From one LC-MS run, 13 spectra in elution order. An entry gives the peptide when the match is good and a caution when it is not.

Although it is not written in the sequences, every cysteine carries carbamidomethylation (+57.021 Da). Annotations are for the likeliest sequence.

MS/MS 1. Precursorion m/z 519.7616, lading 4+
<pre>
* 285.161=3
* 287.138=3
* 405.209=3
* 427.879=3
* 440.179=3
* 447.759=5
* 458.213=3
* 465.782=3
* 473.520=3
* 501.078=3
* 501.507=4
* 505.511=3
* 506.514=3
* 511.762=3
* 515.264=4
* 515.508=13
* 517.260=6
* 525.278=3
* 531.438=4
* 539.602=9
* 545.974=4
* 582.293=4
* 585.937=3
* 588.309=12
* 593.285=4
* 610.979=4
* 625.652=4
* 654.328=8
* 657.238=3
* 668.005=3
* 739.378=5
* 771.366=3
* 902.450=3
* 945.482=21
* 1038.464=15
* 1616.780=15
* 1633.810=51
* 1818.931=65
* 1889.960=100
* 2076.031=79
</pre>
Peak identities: -
Matches: unassigned
Precursor neutral mass: 2075.017 Da

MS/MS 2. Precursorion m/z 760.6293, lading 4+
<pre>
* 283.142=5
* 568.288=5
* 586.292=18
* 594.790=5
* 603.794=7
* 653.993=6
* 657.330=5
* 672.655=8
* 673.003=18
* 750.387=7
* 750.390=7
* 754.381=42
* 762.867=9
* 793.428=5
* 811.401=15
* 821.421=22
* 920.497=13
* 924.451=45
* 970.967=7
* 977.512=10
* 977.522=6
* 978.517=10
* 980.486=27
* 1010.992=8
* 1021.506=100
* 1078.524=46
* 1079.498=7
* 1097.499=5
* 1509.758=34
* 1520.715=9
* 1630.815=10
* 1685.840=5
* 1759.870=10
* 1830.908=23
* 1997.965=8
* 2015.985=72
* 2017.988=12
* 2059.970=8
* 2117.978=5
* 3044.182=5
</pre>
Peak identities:
| m/z | ion |
|---|---|
| 750.387 | y6 |
| 821.421 | b8 |
| 977.512 | b9 +R |
| 586.292 | y5-NH3 |
| 978.517 | b9 M+1 |
Matches:
1. IDIPSHTGRM[Oxidation]GAVKYADYAVGAFVEEAR | 30%
Precursor neutral mass: 3038.488 Da

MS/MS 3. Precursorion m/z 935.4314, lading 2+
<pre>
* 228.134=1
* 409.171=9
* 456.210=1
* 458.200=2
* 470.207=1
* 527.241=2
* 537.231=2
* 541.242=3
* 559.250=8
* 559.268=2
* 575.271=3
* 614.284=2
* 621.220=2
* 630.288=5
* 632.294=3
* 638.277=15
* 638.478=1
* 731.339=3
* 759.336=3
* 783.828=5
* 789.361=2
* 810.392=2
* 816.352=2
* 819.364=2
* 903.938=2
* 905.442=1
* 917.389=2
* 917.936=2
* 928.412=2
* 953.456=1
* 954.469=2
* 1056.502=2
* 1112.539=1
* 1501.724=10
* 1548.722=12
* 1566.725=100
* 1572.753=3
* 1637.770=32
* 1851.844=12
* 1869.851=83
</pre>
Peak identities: -
Matches: unknown
Precursor neutral mass: 1868.848 Da

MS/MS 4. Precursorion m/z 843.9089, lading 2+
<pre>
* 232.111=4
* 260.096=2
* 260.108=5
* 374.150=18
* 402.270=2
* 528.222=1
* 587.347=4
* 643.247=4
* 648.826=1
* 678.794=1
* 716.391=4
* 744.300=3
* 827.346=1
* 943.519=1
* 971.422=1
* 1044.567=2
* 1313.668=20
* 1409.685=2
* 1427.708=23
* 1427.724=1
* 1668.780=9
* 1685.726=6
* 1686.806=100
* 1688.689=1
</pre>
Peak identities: -
Matches: unidentified
Precursor neutral mass: 1685.803 Da

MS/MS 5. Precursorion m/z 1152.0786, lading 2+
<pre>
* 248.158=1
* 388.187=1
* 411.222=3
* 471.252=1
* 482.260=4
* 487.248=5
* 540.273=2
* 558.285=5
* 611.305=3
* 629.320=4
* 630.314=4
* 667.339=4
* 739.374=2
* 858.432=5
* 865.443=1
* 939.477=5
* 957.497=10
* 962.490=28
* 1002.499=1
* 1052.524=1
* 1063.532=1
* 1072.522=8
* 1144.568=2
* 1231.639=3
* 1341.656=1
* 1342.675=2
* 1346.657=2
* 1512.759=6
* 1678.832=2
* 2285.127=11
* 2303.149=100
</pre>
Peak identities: -
Matches: unidentified
Precursor neutral mass: 2302.143 Da

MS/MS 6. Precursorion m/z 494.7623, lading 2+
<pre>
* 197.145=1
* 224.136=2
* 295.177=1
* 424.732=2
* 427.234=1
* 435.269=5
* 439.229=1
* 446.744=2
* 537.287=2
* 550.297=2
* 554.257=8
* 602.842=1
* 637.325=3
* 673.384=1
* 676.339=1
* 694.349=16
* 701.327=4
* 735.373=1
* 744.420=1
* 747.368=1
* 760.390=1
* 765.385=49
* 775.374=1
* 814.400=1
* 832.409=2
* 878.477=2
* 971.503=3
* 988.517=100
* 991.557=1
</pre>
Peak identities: -
Matches: unassigned
Precursor neutral mass: 987.510 Da

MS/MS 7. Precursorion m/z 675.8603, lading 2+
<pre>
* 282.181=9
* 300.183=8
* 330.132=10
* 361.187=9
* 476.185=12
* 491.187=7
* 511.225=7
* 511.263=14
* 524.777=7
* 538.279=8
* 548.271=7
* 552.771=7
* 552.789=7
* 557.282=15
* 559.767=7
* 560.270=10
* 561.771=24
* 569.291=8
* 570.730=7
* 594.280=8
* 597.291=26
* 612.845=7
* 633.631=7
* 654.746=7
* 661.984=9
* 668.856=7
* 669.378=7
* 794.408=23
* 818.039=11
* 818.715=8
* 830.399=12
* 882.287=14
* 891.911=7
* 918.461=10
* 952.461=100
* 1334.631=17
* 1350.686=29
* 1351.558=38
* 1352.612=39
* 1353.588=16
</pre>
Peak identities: -
Matches: unassigned
Precursor neutral mass: 1349.706 Da

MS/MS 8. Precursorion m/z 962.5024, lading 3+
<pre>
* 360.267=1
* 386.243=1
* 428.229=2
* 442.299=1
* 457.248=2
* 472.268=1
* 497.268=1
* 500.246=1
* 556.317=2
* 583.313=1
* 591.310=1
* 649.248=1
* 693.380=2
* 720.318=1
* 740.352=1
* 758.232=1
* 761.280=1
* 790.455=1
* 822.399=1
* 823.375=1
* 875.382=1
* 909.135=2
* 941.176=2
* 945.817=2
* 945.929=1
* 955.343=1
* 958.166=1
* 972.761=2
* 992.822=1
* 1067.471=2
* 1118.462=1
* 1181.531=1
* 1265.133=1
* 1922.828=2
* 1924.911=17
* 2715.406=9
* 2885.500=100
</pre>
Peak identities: -
Matches: no confident match
Precursor neutral mass: 2884.485 Da

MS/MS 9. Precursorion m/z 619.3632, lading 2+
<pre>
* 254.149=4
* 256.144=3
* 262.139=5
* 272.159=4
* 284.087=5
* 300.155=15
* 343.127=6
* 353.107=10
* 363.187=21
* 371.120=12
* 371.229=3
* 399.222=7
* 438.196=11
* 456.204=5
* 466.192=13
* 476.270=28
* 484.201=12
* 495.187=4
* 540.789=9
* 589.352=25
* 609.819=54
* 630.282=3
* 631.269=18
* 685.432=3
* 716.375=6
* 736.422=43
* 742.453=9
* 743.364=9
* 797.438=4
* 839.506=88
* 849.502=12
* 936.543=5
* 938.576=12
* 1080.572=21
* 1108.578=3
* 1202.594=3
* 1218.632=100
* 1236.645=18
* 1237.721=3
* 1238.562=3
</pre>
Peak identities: -
Matches: not identified
Precursor neutral mass: 1236.712 Da
A peptide near this m/z would explain some peaks: QGDSLFIITDK [z=2] - y2 262.139, y3 363.187, y4 476.270, y5 589.352, y6 736.422, y8 936.543

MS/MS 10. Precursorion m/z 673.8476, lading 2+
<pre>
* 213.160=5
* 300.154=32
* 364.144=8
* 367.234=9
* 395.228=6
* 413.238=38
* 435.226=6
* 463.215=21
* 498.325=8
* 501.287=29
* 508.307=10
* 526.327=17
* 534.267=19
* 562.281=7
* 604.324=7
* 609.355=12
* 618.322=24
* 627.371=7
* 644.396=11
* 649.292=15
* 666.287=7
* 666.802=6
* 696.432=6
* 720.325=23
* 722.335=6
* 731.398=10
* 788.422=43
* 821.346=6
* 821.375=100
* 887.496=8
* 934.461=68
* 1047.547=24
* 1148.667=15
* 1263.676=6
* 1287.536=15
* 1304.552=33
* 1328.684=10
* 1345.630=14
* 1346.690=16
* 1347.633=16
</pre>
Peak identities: -
Matches: no peptide assigned
Precursor neutral mass: 1345.681 Da

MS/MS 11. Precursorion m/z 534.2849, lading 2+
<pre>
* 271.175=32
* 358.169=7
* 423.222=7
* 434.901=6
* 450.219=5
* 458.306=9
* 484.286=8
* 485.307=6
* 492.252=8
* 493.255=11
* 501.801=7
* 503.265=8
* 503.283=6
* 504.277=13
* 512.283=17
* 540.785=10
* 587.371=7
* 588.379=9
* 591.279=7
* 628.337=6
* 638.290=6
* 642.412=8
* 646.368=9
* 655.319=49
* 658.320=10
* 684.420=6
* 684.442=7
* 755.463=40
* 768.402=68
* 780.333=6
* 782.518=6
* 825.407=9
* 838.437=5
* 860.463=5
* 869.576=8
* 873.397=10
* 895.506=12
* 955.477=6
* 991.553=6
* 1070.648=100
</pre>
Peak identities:
| m/z | ion |
|---|---|
| 492.252 | y4 |
| 655.319 | y5 +Y |
| 768.402 | y6 +L |
| 638.290 | y5-NH3 |
Matches:
1. LWLYGPYR | 75%
Precursor neutral mass: 1066.555 Da

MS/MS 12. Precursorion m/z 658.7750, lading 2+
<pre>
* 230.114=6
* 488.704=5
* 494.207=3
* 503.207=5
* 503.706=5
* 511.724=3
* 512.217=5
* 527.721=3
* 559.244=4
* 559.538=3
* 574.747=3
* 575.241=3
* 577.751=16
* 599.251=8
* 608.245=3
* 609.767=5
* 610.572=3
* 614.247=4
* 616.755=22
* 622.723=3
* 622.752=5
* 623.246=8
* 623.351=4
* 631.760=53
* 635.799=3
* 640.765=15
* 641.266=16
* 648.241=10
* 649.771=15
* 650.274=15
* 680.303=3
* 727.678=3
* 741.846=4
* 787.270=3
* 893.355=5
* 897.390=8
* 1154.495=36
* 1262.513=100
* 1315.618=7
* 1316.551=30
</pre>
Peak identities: -
Matches: not identified
Precursor neutral mass: 1315.535 Da

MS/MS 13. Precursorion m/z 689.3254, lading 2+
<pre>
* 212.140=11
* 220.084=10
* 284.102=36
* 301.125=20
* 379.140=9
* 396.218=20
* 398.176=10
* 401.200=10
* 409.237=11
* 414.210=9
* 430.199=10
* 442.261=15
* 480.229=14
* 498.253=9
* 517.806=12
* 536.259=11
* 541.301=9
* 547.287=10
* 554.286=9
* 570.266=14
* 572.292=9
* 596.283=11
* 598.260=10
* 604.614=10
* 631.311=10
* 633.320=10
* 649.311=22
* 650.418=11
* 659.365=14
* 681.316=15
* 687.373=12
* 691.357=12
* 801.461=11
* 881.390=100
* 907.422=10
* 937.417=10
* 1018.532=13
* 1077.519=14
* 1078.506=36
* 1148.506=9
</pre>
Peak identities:
| m/z | ion |
|---|---|
| 598.260 | y4 |
| 881.390 | y6 +PW |
| 1077.519 | y8 +PV |
| 596.283 | y9 2+ +N |
| 301.125 | b2 +WN |
| 398.176 | b3 +P |
| 284.102 | b2-NH3 |
| 480.229 | b4-NH3 |
Matches:
1. WNPVPWMEYR | 75%
Precursor neutral mass: 1376.636 Da

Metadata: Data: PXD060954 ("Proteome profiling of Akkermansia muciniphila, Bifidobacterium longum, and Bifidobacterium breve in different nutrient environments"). Origin (species): Akkermansia muciniphila ATCC BAA-835. Digestion protease: trypsin. Measured on timsTOF Pro.